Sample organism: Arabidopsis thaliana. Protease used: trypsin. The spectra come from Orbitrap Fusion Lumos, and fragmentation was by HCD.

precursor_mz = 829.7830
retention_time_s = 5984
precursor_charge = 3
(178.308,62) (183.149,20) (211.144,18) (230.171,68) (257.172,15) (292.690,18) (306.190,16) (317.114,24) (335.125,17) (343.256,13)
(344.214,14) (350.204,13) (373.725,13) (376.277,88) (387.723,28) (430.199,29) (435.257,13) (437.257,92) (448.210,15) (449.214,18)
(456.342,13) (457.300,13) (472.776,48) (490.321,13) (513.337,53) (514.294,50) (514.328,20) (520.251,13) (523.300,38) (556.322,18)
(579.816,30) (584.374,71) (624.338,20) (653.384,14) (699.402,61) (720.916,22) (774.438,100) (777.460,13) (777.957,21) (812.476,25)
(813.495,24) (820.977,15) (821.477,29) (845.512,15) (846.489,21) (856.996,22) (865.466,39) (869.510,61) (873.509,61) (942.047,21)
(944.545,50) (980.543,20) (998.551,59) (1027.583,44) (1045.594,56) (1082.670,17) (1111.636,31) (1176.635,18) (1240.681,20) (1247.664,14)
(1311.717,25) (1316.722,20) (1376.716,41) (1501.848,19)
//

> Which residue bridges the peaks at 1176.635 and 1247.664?
For a gap of 71.029, the match is alanine (A), with residue mass 71.037.

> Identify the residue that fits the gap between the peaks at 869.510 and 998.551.
A residue mass of 129.043, that of glutamate (E), matches the observed gap of 129.041.

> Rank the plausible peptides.
[+229.1629]-NLGPYVATMAEIEGLDAHK[+229.1629]
Certainty: 99%

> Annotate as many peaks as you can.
{"whole tag": 230.171, "y2 2+": 257.172, "y3 2+": 292.690, "b1": 344.214, "y4 2+": 350.204, "y1": 376.277, "y6 2+": 435.257, "b2": 457.300, "y2": 513.337, "y8 2+": 556.322, "y3": 584.374, "y4": 699.402, "b5": 774.438, "a6": 845.512, "y6": 869.510, "b6": 873.509, "b7": 944.545, "y7-H2O": 980.543, "y7": 998.551, "b8-H2O": 1027.583, "b8": 1045.594, "y8": 1111.636, "b9": 1176.635, "y9": 1240.681, "b10": 1247.664, "y10": 1311.717, "b11": 1376.716}

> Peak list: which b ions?
b1, b2, b5, b6, b7, b8, b9, b10 and b11.

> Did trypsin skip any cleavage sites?
No.

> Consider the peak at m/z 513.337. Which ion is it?
m/z 513.337 = y2; the last 2 residues (HK), charge 1+.

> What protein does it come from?
Histidinol dehydrogenase, chloroplastic (HISN8, Q9C5U8), residues 432 to 450 (shared; other genes: 1).